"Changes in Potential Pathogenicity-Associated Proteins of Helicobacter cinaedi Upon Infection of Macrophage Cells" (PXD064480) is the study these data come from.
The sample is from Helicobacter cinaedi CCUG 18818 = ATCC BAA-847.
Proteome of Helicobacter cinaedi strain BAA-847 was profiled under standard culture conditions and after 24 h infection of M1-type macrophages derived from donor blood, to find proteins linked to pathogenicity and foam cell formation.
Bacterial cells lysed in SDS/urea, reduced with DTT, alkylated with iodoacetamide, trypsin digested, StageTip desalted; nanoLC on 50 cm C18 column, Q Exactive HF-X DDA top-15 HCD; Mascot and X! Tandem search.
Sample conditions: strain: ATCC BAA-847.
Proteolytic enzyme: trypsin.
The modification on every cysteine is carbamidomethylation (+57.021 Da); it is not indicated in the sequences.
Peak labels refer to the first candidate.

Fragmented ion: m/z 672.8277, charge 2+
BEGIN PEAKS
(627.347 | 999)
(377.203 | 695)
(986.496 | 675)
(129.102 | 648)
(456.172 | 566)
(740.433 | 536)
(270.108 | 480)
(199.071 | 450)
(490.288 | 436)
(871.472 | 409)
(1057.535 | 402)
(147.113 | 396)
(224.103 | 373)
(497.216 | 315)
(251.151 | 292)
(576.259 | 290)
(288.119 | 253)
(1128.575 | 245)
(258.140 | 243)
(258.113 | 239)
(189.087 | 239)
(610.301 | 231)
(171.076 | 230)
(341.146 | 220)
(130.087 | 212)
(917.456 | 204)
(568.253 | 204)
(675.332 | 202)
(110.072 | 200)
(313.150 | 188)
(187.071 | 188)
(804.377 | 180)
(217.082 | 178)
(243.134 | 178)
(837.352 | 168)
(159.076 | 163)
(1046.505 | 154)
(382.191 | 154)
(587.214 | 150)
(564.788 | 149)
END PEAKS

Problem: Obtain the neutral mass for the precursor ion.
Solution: Computed: 1343.641 Da. Method: (m/z − 1.00728) × 2.

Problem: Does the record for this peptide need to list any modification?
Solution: No modification to report.

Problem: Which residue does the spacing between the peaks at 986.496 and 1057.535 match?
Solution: Gap 71.039: alanine (A), residue mass 71.037.

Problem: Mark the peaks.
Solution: {"110.07": "imm(H)", "129.10": "y1-H2O", "130.09": "y1-NH3", "147.11": "y1", "159.08": "int SA", "187.07": "int AD", "189.09": "a2", "199.07": "b2-H2O", "217.08": "b2", "251.15": "int IH", "270.11": "b3-H2O", "288.12": "b3", "341.15": "b4-H2O", "377.20": "y3", "382.19": "int MIH", "456.17": "b5-H2O", "490.29": "y4", "497.22": "int DMIH", "564.79": "y10(2+)", "587.21": "b6-H2O", "627.35": "y5", "740.43": "y6", "837.35": "b8-H2O", "871.47": "y7", "986.50": "y8", "1057.54": "y9", "1128.58": "y10"}

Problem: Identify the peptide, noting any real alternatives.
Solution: ESAADMIHITEK
Assignment confidence: 0.99
Other possibilities: none in contention

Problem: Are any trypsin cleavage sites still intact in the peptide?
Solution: No missed sites.

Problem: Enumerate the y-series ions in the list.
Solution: y1, y3, y4, y5, y6, y7, y8, y9 and y10.

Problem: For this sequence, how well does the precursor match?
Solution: Using the theoretical m/z of 672.8268, one obtains an error of +1.3 ppm.

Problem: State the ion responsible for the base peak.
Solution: The annotation at m/z 627.347 is y5, which stands for the last 5 residues (HITEK), charge 1+.